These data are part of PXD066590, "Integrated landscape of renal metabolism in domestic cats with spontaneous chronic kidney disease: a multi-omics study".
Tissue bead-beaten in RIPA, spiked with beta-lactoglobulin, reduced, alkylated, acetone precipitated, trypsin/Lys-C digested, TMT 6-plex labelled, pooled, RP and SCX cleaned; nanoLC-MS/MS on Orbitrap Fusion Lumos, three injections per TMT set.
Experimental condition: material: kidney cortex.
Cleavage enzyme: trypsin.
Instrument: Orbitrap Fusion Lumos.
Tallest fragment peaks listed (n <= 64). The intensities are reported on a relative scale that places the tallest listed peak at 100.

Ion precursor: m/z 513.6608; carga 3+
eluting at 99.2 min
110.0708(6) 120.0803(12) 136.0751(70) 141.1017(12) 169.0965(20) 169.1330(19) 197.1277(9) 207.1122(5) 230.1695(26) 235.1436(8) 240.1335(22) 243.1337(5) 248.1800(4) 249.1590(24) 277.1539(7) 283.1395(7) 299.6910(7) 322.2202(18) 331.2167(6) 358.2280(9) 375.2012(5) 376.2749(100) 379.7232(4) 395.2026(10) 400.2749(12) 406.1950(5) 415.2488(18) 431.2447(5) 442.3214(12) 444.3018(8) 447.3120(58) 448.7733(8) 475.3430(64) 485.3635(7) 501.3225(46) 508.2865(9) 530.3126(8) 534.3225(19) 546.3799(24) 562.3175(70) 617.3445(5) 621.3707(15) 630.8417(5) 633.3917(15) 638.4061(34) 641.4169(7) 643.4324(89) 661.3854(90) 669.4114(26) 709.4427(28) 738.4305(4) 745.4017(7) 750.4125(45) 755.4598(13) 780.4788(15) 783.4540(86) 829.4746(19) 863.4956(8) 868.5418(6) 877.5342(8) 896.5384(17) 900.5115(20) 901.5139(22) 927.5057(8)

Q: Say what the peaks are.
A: 230.1695 -> tag ion, 283.1395 -> internal PAN, 322.2202 -> y4²⁺, 331.2167 -> b1, 376.2749 -> y1, 444.3018 -> b2, 447.3120 -> y2, 501.3225 -> b3, 546.3799 -> y3, 641.4169 -> a5, 643.4324 -> y4, 669.4114 -> b5, 755.4598 -> a6, 783.4540 -> b6, 868.5418 -> a7, 896.5384 -> b7

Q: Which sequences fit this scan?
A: (+229.16)-TLGPANLPVAK(+229.16)
Posterior probability: 0.99
Could also be: none found
Likely co-fragmented peptide: (+229.16)-QGFVPAAYVK(+229.16) [z=3] - 415.2488 -> b2, 475.3430 -> y2, 562.3175 -> b3, 638.4061 -> y3, 661.3854 -> b4, 709.4427 -> y4, 780.4788 -> y5, 829.4746 -> b6, 877.5342 -> y6, 900.5115 -> b7